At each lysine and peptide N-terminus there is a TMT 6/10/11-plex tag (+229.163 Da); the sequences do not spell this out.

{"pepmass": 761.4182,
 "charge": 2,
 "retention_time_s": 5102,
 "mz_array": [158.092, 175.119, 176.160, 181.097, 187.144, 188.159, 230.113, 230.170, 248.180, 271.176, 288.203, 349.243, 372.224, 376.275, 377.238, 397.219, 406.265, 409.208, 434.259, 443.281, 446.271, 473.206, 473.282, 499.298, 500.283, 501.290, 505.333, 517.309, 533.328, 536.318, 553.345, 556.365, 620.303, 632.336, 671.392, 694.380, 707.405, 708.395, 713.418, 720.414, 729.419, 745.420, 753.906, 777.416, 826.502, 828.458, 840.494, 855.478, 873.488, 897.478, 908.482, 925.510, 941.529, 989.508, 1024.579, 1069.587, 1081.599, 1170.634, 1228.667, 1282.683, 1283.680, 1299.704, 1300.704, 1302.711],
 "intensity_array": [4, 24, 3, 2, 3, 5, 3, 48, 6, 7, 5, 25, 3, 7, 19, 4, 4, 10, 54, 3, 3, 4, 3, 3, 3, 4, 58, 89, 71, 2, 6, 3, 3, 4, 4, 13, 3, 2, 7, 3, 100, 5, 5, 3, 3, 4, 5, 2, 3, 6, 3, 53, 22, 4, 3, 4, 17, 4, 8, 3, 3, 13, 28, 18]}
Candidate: FGVPM[Oxidation]LDAGTIR (prob. 99%)
PTMs: oxidation on M5; Precursor error: -0.4 ppm; Intensity explained: 78%; Bonds covered: 9 of 11; Protein match: LP03547p (Srlp, Q9VG69); Residues: 181-192; Observed mass: 1520.822 Da
Ion assignments:
158.092 → y1-17
175.119 → y1
230.113 → AGT internal
230.170 → tag ion
271.176 → y2-17
288.203 → y2
349.243 → a1
372.224 → y3-17
377.238 → b1
406.265 → a2
434.259 → b2
446.271 → y4
473.206 → PM[Oxidation]LD internal
499.298 → y5-18
500.283 → y5-17
505.333 → a3
517.309 → y5
533.328 → b3
632.336 → y6
713.418 → b5-64
729.419 → precursor-64(2+)
745.420 → y7
777.416 → b5
826.502 → b6-64
828.458 → y8-64
925.510 → y9-64
941.529 → b7-64
989.508 → y9
1024.579 → y10-64
1069.587 → b9-64
1081.599 → y11-64
1170.634 → b10-64

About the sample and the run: The sample analysed here came from Drosophila melanogaster. Conditions of this sample: run type: fraction series; strain: w1118; material: thorax (skeletal muscle), male; mixed conditions: age 1 week and 8 weeks; fraction: 10. Digested with trypsin. The mass spectrometer used was Orbitrap Fusion, with HCD as the fragmentation method.